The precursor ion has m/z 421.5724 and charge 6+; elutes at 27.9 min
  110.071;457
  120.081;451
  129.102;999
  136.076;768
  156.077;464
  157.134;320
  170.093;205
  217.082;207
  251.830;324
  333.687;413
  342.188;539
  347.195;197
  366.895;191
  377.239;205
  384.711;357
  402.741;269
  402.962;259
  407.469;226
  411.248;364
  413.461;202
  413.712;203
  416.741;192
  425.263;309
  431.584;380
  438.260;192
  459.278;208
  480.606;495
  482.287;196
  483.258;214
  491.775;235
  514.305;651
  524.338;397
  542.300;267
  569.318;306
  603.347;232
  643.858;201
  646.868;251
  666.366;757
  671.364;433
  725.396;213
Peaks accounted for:
  156.08 y1 +H
  425.26 y3 +LR
  377.24 y6++ +TKV
  251.83 y6+++
  491.78 y8++ +ND
  542.30 y9++ +T
  514.31 b9++
  438.26 b12+++ +VVS
  483.26 y8-NH3++
  110.07 imm. H
Potential peptides: {"TTRRIVDGKVVSETNDTKVLRH": 0.90}
Modified residues: none | Monoisotopic mass: 2523.3881 Da | Share of listed intensity explained: 24% | Taxon: Homo sapiens | Neutral mass: 2523.391 Da

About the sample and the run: Organisms in this study: Escherichia coli and Homo sapiens. Sample details: strain: A549; material: cells. No digest: the peptides were measured without adding a protease. The instrument was Orbitrap Exploris 480, and the fragmentation method was HCD.